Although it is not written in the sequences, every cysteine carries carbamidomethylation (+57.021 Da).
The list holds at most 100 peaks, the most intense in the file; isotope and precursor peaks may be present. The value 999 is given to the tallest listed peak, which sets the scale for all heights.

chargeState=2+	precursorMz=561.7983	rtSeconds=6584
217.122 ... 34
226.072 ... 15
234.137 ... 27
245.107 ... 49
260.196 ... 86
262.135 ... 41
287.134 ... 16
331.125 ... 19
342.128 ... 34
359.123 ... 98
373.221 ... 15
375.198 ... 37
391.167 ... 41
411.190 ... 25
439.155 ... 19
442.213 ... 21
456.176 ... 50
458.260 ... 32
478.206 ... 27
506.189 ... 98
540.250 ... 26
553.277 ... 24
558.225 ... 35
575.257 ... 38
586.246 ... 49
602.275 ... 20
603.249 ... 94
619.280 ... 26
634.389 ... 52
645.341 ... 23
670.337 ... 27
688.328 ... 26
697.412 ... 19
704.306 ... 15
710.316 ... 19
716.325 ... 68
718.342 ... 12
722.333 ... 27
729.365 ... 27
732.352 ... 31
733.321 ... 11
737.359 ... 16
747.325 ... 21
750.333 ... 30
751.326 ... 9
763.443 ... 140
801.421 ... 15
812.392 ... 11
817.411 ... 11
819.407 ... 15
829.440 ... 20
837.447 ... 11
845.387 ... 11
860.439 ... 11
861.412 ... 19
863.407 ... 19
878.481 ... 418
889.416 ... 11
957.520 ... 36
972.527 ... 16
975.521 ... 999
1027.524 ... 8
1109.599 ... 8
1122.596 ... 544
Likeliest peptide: FPDENFILK, confident
Modified residues: none
Chemical formula: C54H79N11O15
Calculated mass: 1121.5757 Da
Error: +5.6 ppm
Matched intensity: 71%
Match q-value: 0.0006
Measured neutral mass: 1121.582 Da
Order not shown by the fragments: F6-I7, L8-K9
Labelled peaks: 260.20: y2; 634.39: y5; 763.44: y6; 878.48: y7; 975.52: y8; 603.25: b5; 863.41: b7; 373.22: y6-H2O^2; 860.44: y7-H2O; 957.52: y8-H2O; 845.39: b7-H2O; 553.28: parent-NH3^2; 1122.60: parent; 359.12: internal DEN; 391.17: internal ENF; 456.18: internal PDEN; 506.19: internal DENF

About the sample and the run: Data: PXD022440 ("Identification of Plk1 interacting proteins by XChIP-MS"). Organism(s): Xenopus laevis. Protease: trypsin. The mass spectrometer used for acquisition was TripleTOF 4600.